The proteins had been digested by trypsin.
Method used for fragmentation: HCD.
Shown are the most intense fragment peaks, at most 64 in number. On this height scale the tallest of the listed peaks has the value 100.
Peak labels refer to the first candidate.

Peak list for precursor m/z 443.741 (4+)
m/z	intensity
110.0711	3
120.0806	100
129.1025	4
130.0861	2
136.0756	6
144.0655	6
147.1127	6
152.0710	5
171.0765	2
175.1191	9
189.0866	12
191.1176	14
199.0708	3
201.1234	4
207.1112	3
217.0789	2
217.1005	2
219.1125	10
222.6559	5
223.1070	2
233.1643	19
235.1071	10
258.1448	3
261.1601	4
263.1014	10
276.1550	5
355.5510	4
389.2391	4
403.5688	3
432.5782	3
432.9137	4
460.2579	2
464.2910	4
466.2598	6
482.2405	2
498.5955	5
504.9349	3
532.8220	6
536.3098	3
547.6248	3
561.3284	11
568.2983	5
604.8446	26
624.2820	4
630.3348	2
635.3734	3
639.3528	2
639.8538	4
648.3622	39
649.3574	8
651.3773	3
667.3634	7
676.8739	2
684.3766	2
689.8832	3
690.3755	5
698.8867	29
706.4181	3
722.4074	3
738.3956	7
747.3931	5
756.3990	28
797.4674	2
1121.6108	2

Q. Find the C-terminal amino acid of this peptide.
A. R = arginine.

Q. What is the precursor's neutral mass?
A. 1770.935 Da, from (m/z − 1.00728) × 4.

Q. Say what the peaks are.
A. 175.1191 y1 | 222.6559 y3++ | 464.2910 y7++ | 532.8220 y8++ | 355.5510 y8+++ | 561.3284 y9++ | 604.8446 y10++ | 403.5688 y10+++ | 648.3622 y11++ | 432.5782 y11+++ | 698.8867 y12++ | 466.2598 y12+++ | 756.3990 y13++ | 261.1601 b2 | 684.3766 y5-NH3 | 797.4674 y6-NH3 | 639.3528 y11-H2O++ | 639.8538 y11-NH3++ | 689.8832 y12-H2O++ | 690.3755 y12-NH3++ | 747.3931 y13-H2O++ | 233.1643 a2 | 171.0765 int TS-H2O | 189.0866 int TS | 235.1071 int FD-CO | 263.1014 int FD | 110.0711 H immonium | 120.0806 F immonium | 432.9137 y11+++ iso1

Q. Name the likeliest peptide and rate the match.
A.
  IFDTSSGHLIQELRR [firm]